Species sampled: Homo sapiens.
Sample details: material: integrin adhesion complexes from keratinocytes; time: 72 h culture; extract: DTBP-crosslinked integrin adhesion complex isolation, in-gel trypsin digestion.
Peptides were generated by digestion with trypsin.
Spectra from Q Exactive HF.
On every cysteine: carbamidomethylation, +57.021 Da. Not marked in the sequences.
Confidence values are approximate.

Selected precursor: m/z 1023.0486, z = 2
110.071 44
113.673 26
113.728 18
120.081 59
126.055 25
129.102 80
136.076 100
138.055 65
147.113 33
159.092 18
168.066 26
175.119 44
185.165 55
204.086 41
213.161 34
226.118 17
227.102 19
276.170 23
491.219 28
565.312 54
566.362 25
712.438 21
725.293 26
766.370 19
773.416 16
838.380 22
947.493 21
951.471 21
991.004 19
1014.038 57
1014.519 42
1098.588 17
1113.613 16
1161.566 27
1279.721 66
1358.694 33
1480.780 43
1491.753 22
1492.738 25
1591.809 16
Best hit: LIRDVW[Oxidation]GIEGPIDAAFTR - 35%
Measured neutral mass: 2044.083 Da
Peak identities: F immonium 120.081, parent-H2O 2+ 1014.038, y5 565.312, y1 175.119, b13 1480.780, parent-NH3 2+ 1014.519, y2 276.170, y9 947.493, W immonium 159.092, b9 1098.588